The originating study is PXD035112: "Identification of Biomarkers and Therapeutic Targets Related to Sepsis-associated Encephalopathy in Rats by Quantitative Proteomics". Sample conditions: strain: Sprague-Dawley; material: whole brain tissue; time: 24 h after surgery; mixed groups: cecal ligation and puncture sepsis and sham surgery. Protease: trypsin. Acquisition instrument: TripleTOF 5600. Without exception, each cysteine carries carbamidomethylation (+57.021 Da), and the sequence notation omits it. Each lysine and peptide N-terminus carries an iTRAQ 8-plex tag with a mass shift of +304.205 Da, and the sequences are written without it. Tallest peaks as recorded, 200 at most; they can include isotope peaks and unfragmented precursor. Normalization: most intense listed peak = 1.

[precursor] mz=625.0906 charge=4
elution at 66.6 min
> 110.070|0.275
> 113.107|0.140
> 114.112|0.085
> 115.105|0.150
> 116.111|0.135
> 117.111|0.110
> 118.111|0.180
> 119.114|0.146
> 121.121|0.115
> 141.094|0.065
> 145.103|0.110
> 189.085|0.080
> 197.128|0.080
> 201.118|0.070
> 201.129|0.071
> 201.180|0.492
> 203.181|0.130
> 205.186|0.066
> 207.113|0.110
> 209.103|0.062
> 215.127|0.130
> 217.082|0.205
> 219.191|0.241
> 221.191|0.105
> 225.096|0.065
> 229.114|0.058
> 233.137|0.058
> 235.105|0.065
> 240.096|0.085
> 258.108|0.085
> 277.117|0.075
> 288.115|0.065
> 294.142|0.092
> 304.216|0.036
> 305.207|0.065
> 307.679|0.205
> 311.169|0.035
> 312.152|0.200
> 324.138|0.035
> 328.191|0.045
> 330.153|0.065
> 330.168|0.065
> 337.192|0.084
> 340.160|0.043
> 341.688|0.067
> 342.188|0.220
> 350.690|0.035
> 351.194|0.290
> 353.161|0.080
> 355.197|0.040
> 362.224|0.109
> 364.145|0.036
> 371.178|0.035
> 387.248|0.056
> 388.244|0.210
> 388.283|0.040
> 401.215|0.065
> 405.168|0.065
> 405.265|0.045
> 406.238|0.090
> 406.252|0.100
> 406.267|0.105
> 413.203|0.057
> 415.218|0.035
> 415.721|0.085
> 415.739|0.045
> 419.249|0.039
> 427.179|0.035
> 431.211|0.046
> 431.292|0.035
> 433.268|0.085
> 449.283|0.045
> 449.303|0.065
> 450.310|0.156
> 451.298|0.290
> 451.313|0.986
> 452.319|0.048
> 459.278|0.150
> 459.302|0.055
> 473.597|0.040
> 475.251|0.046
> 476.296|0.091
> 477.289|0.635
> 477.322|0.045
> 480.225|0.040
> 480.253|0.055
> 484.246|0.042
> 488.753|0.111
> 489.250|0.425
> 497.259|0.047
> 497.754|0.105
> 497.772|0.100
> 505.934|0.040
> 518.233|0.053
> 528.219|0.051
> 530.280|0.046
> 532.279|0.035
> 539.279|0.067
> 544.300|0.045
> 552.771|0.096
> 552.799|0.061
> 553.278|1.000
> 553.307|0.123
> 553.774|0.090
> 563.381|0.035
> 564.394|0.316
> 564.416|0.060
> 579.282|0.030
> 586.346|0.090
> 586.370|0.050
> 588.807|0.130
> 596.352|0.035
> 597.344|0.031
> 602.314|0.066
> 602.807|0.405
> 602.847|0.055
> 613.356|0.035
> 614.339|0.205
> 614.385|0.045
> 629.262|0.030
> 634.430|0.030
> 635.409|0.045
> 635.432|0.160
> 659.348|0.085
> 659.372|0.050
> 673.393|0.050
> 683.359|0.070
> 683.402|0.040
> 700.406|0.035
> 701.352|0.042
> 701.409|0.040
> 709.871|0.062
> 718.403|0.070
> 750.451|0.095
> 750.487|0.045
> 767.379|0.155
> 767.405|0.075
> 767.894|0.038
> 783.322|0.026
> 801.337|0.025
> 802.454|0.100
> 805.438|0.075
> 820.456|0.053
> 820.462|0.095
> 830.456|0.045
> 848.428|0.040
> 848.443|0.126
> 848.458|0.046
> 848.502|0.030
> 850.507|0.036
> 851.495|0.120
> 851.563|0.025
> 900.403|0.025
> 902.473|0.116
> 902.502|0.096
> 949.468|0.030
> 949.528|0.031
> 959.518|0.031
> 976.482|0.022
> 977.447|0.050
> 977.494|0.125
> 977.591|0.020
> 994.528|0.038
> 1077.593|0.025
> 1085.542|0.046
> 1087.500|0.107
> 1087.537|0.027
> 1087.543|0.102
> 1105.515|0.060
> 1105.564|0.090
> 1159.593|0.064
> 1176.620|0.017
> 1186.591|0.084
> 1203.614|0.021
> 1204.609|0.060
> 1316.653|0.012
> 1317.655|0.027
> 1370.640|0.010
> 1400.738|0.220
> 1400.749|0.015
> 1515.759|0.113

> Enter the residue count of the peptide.
Number of residues: 17.

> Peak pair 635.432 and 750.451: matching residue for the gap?
Gap 115.019: aspartate (D), residue mass 115.027.

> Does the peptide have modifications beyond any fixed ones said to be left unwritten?
Modifications to report: none.

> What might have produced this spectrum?
1) TAHSFEQVLTDITDAIK, probability 99%

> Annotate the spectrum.
553.278 = b7 2+; 451.313 = y1; 477.289 = b2; 489.250 = b6 2+; 602.807 = b8 2+; 564.394 = y2; 351.194 = b4 2+; 110.070 = H immonium; 342.188 = b4-H2O 2+; 1400.738 = b10-H2O; 307.679 = b3 2+; 614.339 = b3; 118.111 = tag reporter; 635.432 = y3; 459.278 = b2-H2O; 115.105 = tag reporter; 119.114 = tag reporter; 113.107 = tag reporter; 116.111 = tag reporter; 848.443 = b5; 977.494 = b6; 851.495 = y5; 121.121 = tag reporter; 1515.759 = b11-H2O; 117.111 = tag reporter; 406.267 = b1; 1087.543 = b7-H2O; 750.451 = y4; 586.346 = a3; 1105.564 = b7; 553.774 = b7 2+ isotope; 114.112 = tag reporter; 659.348 = b9 2+; 415.721 = b5-H2O 2+; 1186.591 = b8-H2O; 277.117 = internal FE; 767.405 = b11 2+; 683.359 = b4-H2O; 235.105 = internal SF; 225.096 = internal HS; 288.115 = internal TDA; 305.207 = cleaved tag; 449.303 = a2; 709.871 = b10 2+; 209.103 = internal AH; 1204.609 = b8; 229.114 = internal DI; 480.253 = b6-H2O 2+; 820.456 = a5; 452.319 = y1 isotope; 431.211 = internal TDIT; 701.352 = b10-NH3 2+; 364.145 = internal SFE; 1176.620 = a8

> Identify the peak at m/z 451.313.
m/z: 451.313 | Ion: y1 | Description: the last residue (K), charge 1+